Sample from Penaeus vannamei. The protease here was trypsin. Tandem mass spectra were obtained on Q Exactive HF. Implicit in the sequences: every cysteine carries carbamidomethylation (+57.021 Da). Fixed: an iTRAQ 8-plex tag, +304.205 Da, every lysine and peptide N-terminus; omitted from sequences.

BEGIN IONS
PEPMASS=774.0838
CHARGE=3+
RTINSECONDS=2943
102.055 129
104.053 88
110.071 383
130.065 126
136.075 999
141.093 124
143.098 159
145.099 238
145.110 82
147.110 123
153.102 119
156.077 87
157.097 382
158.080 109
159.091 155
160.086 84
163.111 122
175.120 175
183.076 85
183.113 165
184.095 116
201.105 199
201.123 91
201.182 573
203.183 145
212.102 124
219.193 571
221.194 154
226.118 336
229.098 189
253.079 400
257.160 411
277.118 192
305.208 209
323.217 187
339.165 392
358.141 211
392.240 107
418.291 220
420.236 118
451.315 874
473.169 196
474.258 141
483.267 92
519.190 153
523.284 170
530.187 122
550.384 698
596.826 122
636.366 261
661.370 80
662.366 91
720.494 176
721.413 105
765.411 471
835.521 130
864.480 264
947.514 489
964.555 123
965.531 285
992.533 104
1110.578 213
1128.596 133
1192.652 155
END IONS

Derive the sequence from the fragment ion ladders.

Precursor m/z 774.0838 at 3+ works out to 2319.230 Da neutral mass.

y ladder, read from the C-terminal end, beginning with water plus a proton (19.018):
y1 451.315: +432.297 = K(+304.21)
y2 550.384: +99.069 = V
y4 720.494: +170.110 = maybe A + V, or G + L/I; order not shown
y5 835.521: +115.027 = a gap consistent with D
y6 964.555: +129.034 = E
y8 1192.652: +228.097 = maybe D + L/I, or E + V, or M + P, or N + N; order not shown
Last y ion to whole peptide (MH+): 1127.58 = an unread stretch

b-ion ladder, read starting at the N-terminus, from a single proton (1.007):
b1 392.240: +391.233 = S with the terminal +304.21
b2 523.284: +131.044 = M
b3 636.366: +113.082 = L/I
b4 765.411: +129.045 = E
b5 864.480: +99.069 = V
b6 965.531: +101.051 = T
b7 1128.596: +163.065 = Y

That gives SMLEVTY[228.097 Da]E[115.027 Da][170.110 Da]VK; these steps do not settle the rest. Read L as L or I.

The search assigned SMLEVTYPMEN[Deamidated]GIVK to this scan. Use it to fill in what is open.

228.097 Da is PM, whose residues add up to 228.093.
115.027 Da is N[Deamidated], whose residues add up to 115.027.
170.110 Da is GI, whose residues add up to 170.106.
Calculated mass 2319.232 Da; observed 2319.230 Da.

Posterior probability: 0.99
Peak labels:
* 136.075 = immonium Y
* 451.315 = y1+
* 550.384 = y2+
* 947.514 = b6-H2O+
* 765.411 = b4+
* 965.531 = b6+
* 864.480 = b5+
* 636.366 = b3+
* 1110.578 = b7-H2O+
* 358.141 = PME internal
* 473.169 = PMEN[Deamidated] internal
* 720.494 = y4+
* 523.284 = b2+
* 1192.652 = y8+
* 1128.596 = b7+
* 835.521 = y5+
* 102.055 = immonium E
* 964.555 = y6+
* 596.826 = y8++
* 530.187 = PMEN[Deamidated]G internal
* 392.240 = b1+
* 104.053 = immonium M